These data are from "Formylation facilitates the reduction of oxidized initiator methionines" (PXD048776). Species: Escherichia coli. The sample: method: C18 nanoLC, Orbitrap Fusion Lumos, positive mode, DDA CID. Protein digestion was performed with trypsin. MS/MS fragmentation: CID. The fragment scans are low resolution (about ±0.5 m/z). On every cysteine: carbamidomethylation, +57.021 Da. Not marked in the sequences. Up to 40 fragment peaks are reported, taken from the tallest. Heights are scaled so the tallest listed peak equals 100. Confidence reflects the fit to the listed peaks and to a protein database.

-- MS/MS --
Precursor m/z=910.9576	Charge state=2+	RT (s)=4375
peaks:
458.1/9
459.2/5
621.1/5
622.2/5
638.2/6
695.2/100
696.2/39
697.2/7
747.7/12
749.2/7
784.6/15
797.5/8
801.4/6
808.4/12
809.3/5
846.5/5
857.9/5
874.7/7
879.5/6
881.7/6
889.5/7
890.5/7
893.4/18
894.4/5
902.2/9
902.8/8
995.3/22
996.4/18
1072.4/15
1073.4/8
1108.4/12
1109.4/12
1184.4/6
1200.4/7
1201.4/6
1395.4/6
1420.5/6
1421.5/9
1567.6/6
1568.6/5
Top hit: [+26.0157]-NIFGYQYTIPTHQGR
How sure: very likely, 85%
Close rivals: none
Modifications: an acetaldehyde adduct on the N-terminus
Error: +0.0 ppm
Explained intensity: 64%
Source protein: Tryptophanase (tnaA, Q8XB34)
Taxon: Escherichia coli
Measured neutral mass: 1819.901 Da
Order not shown by the fragments: N1-I2, Y7-T8, P10-R15
Identified fragments:
y6	695.2
y6 isotope	696.2
b8-H2O	995.3
y13^2+	784.6
y9	1072.4
y7	808.4
b9-H2O	1108.4
prec-H2O^2+	902.2
b4	458.1
y9 isotope	1073.4
prec-NH3^2+	902.8
b6	749.2
y10	1200.4
y12	1420.5
y10 isotope	1201.4
y13	1567.6
y7 isotope	809.3
b5	621.1
y13 isotope	1568.6